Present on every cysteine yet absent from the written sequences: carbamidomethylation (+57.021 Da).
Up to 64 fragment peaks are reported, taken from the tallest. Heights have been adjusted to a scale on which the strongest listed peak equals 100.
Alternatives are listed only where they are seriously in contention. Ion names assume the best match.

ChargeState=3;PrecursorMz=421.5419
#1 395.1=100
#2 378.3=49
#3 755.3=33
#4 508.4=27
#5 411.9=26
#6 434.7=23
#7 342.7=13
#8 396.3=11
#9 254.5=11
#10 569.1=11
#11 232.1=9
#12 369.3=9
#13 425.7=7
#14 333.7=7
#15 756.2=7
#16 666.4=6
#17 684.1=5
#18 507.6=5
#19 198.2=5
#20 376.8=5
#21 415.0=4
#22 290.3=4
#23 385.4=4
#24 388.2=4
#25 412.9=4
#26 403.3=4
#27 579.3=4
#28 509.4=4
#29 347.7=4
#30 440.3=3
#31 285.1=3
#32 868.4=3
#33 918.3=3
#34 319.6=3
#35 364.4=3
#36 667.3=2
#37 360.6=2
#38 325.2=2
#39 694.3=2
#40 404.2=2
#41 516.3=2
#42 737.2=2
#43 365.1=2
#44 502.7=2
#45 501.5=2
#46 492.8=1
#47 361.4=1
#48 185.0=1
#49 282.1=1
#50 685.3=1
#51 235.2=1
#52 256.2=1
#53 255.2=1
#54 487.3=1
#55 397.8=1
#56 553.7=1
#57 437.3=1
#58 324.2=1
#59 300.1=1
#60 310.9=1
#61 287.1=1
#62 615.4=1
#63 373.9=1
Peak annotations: {"232.1": "y2", "395.1": "y3", "198.2": "y3^2", "508.4": "y4", "254.5": "y4^2", "579.3": "y5", "290.3": "y5^2", "694.3": "y6", "347.7": "y6^2", "411.9": "y7^2", "440.3": "b4", "569.1": "b5", "285.1": "b5^2", "684.1": "b6", "342.7": "b6^2", "755.3": "b7", "378.3": "b7^2", "868.4": "b8", "434.7": "b8^2", "516.3": "b9^2", "369.3": "b3 or b7-H2O^2", "396.3": "y3 isotope", "509.4": "y4 isotope", "685.3": "b6 isotope", "756.2": "b7 isotope"}
Candidate: PRDAEDAIYGR (confidence 99%)
Modifications: none; Chemical formula: C53H83N17O19; Monoisotopic mass: 1261.6051 Da; Error: -1.0 ppm; Intensity explained: 79%; Bond coverage: 6 of 10; Protein match: Serine/arginine-rich splicing factor 9 (Srsf9, Q9D0B0); Position in protein: 63-73; Measured neutral mass: 1261.604 Da; Peptide ends: one end was not made by the enzyme; Order taken from the database: P1-A4, G10-R11

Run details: Organism: Mus musculus. Conditions of this sample: run type: fraction series; material: testis; extract: phosphopeptides, SCX-IMAC enrichment; fraction: 11. The protein sample was treated with trypsin for digestion. Run on LTQ Orbitrap, fragmented with CID. Fragment tolerance: 0.5 m/z.